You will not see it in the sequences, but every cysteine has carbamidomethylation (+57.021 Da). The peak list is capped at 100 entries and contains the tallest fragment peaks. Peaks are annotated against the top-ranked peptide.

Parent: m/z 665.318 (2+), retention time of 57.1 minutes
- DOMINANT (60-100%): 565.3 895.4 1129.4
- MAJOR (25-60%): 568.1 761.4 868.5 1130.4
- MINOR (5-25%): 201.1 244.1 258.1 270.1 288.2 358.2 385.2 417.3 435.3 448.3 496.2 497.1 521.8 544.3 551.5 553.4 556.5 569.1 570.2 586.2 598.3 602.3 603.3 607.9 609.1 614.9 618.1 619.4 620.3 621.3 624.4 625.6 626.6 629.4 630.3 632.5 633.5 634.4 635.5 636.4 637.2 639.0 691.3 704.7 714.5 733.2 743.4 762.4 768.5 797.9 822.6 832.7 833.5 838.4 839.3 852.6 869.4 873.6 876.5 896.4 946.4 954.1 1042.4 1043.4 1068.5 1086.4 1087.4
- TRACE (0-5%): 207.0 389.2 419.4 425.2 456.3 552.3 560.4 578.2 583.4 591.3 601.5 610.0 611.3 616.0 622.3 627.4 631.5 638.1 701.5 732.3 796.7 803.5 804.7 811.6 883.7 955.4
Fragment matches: y2 +PK 244.1, y3 +N 358.2, y4 +W 544.3, y5 +M[Oxidation] 691.3, y6 +F 838.4, y7 +G 895.4, y8 +F 1042.4, y8++ 521.8, y9 +S 1129.4, y9++ 565.3, y10++ +V 614.9, b2 +TV 201.1, b3 +S 288.2, b4 +F 435.3, b9 1086.4, b3-H2O 270.1, b6-H2O 621.3, b9-H2O 1068.5, b6-H2O M+1 622.3, y6 M+1 839.3, y7 M+1 896.4, y8 M+1 1043.4, b9 M+1 1087.4, y9 M+1 1130.4
Rank 1: TVSFGFM[Oxidation]WNPK
Probability: 99%
PTMs: oxidation on M7 | Formula: C63H88N14O16S | Calculated mass: 1328.6223 Da | Intensity explained: 45% | Bonds covered: 9 of 10 | Neutral mass: 1328.621 Da | Order taken from the database: P10-K11

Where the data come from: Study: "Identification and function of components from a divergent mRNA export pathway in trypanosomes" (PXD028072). Material from Trypanosoma cruzi Dm28c was analysed. Peptides were generated by digestion with trypsin. Instrument of acquisition: LTQ Orbitrap XL ETD. The fragment scans are low resolution (about ±0.5 m/z).